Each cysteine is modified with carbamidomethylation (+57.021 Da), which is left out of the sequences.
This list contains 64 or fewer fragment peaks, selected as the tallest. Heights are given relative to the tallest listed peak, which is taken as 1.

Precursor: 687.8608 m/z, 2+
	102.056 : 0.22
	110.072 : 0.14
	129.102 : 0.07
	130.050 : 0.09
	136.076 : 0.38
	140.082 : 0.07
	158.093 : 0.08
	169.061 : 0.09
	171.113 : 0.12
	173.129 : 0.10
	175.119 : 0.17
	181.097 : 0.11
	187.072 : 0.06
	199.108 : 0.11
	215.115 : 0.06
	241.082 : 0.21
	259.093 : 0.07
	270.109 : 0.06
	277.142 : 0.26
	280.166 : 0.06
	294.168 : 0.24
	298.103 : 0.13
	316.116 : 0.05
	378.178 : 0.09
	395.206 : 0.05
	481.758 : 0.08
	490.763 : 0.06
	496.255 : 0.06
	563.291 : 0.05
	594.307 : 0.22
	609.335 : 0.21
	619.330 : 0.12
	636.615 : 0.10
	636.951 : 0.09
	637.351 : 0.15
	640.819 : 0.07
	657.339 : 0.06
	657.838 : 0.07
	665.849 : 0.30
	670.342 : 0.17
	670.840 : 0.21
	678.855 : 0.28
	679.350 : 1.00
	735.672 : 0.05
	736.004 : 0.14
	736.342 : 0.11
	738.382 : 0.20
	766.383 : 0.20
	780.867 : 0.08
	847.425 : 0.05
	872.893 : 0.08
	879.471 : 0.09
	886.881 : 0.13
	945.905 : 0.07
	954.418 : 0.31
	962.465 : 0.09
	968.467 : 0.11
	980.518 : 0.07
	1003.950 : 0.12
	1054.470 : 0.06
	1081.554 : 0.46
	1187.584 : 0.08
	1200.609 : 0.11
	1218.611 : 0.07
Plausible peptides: {"HRLTEEITYGR": 0.99}
Elemental formula: C59H95N19O19; Bonds covered: 8 of 10; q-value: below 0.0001; Order not shown by the fragments: T4-E5, Y9-G10
Peak assignments: {"175.119": "y(1)", "395.206": "y(3)", "496.255": "y(4)", "609.335": "y(5)", "738.382": "y(6)", "968.467": "y(8)", "1081.554": "y(9)", "619.330": "y(10)++", "294.168": "b(2)", "637.351": "b(5)", "766.383": "b(6)", "879.471": "b(7)", "980.518": "b(8)", "490.763": "b(8)++", "1200.609": "b(10)", "158.093": "y(1)-NH3", "215.115": "y(2)-NH3", "378.178": "y(3)-NH3", "277.142": "b(2)-NH3", "481.758": "b(8)-H2O++", "563.291": "b(9)-H2O++", "678.855": "parent-H2O++", "679.350": "parent-NH3++", "241.082": "EE-H2O internal", "259.093": "EE internal", "102.056": "immonium E", "110.072": "immonium H", "136.076": "immonium Y"}

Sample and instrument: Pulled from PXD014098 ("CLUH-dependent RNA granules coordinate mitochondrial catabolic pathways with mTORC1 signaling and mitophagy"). The biological material was derived from Mus musculus. Experimental condition: material: primary hepatocytes; genotype: liver-specific Cluh knockout. Proteolysis: trypsin. Recorded with HCD fragmentation (instrument: Q Exactive).